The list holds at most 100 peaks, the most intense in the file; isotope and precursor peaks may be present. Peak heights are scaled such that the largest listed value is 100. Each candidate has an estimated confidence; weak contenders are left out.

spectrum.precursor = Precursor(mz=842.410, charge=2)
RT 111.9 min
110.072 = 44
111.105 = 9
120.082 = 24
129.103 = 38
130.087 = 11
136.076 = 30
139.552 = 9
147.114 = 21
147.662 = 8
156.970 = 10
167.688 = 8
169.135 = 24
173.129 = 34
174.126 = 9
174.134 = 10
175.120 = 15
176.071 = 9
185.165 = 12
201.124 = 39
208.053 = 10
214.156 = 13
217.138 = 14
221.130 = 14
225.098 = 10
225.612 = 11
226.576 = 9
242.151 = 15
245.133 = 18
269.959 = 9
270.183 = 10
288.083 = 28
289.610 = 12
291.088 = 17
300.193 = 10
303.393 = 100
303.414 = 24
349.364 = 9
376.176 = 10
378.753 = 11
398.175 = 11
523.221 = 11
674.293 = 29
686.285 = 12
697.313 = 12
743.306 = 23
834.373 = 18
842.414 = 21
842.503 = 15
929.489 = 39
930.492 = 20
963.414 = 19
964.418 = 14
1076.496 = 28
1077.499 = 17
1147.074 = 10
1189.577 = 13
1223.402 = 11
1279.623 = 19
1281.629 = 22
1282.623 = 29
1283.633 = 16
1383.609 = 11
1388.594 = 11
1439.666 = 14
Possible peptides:
1) IMYSLLEHSFQC[Carbamidomethyl]R (99%)
PTMs: carbamidomethylation on C12
Share of listed intensity explained: 24%
Bond coverage: 7 of 12
Protein: Glycine--tRNA ligase (GlyRS, Q9VUK8)
Species: Drosophila melanogaster
Neutral mass: 1682.805 Da
Residues whose order the peaks leave open: I1-M2, Y3-S4, S9-C12
What each peak is: imm H (110.072) | imm F (120.082) | imm Y (136.076) | y1+ (175.120) | a2+ (217.138) | b2+ (245.133) | y5+ (697.313) | y6+ (834.373) | y7+ (963.414) | y7+ iso1 (964.418) | y8+ (1076.496) | y8+ iso1 (1077.499) | y9+ (1189.577) | y11+ (1439.666)

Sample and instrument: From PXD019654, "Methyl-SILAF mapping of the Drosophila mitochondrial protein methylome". The sample was prepared from Drosophila melanogaster. Cleavage enzyme: trypsin. Dissociation method: HCD.